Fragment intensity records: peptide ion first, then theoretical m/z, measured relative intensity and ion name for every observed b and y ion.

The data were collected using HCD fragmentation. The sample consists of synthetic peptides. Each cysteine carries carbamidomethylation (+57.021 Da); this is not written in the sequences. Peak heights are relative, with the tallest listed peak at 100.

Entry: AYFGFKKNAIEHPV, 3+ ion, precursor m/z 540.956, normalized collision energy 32
215.139 100 y2
235.108 33 b2
352.198 9 y3
382.176 1 b3
454.253 2 y8++
481.241 6 y4
518.301 9 y9++
570.814 2 b10++
591.835 6 y10++
594.325 5 y5
620.346 41 y11++
635.335 4 b11++
665.362 5 y6
693.880 68 y12++
703.864 7 b12++
775.412 5 y13++
779.405 7 y7
907.500 9 y8
1035.595 5 y9

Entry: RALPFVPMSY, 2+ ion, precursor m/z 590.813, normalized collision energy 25
182.081 10 y1
269.113 21 y2
341.230 4 b3
342.713 3 b6++
391.240 10 b7++
400.154 2 y3
497.206 55 y4
500.276 2 b9++
585.351 6 b5
596.275 2 y5
684.419 100 b6
840.396 1 y7
912.512 17 b8
999.544 7 b9

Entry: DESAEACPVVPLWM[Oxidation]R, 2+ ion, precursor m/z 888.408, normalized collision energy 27
175.119 2 y1
245.077 8 b2
322.154 4 y2
332.109 6 b3
403.146 5 b4
507.284 3 y8++
508.234 5 y3
532.189 13 b5
587.299 7 y9++
603.226 18 b6
718.370 94 y5
763.256 20 b7
817.439 15 y6
916.507 3 y7
959.378 6 b9
1013.560 100 y8
1058.446 11 b10
1173.591 38 y9
1244.628 26 y10
1373.670 10 y11

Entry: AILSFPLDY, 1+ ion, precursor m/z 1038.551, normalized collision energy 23
298.213 2 b3
385.245 3 b4
507.245 100 y4
532.313 8 b5
629.366 2 b6
654.313 14 y5
741.345 6 y6
742.450 3 b7
854.429 5 y7
857.477 8 b8

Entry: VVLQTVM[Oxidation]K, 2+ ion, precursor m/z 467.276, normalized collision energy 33
147.113 22 y1
199.144 93 b2
294.148 88 y2
311.665 2 y5++
312.228 4 b3
368.207 5 y6++
393.217 30 y3
494.264 67 y4
622.323 34 y5
735.407 100 y6
834.475 18 y7

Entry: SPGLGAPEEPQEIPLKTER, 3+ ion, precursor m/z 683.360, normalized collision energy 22
242.114 7 b3
355.198 21 b4
483.256 29 b6
605.843 14 y10++
743.441 21 y6
783.412 100 y13++
818.931 14 y14++
838.394 7 b9
847.441 86 y15++
932.494 21 y17++